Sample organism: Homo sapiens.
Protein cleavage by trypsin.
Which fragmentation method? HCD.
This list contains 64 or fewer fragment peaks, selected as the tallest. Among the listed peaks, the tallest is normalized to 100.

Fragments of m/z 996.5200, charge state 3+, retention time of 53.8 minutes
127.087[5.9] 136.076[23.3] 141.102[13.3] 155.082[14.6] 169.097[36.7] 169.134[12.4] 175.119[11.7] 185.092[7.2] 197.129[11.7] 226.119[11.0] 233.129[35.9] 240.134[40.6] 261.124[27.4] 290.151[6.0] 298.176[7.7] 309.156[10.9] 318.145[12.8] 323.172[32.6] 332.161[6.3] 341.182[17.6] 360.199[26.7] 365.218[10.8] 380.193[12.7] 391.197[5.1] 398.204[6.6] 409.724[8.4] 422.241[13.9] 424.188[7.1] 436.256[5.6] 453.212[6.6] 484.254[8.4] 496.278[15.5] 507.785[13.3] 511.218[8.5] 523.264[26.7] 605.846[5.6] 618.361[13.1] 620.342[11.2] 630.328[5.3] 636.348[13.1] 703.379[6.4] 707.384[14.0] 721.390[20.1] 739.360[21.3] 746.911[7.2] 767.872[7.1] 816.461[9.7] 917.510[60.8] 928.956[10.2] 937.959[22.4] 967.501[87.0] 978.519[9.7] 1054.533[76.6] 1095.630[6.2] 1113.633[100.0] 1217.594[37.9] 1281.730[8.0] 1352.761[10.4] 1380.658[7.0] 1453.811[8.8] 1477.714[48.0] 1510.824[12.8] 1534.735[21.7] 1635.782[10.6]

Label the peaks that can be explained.
175.12: y1; 360.20: y3; 523.26: y4; 636.35: y5; 707.38: y6; 967.50: y8; 484.25: y8^2; 1054.53: y9; 1217.59: y10; 1380.66: y11; 1477.71: y12; 739.36: y12^2; 1534.74: y13; 767.87: y13^2; 1635.78: y14; 937.96: y17^2; 185.09: b2; 298.18: b3; 496.28: b5; 721.39: b8; 917.51: b10; 1113.63: b12; 1281.73: b14; 1352.76: b15; 1453.81: b16; 1510.82: b17; 928.96: y17-H2O^2; 703.38: b8-H2O; 1095.63: b12-H2O; 127.09: int. PG-CO; 141.10: int. AP-CO; 155.08: int. PG; 169.10: int. AP; 169.13: int. PV-CO; 197.13: int. PV; 226.12: int. PGA; 233.13: int. PY-CO; 240.13: int. PAA; 261.12: int. PY; 318.15: int. GPY; 323.17: int. PGAP; 332.16: int. PYA; 341.18: int. PAAT; 365.22: int. APVP; 398.20: int. PAATG; 422.24: int. PGAPV; 424.19: int. PYY; 436.26: int. PVPAA; 511.22: int. PYYS; 136.08: immonium Y

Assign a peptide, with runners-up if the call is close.
SPLPTPGAPVPVPAATGPYYSPYALYGQR
Assignment confidence: 99%
Other contenders: none

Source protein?
Zinc finger protein 503 (ZNF503, Q96F45), residues 608 to 636.

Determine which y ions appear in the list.
y1, y3, y4, y5, y6, y8, y9, y10, y11, y12, y13, y14 and y17.

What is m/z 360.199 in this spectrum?
m/z 360.199 is labelled y3, which refers to the last 3 residues (GQR), charge 1+.

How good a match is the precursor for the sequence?
theoretical_mz=996.5149; error=+5.1 ppm.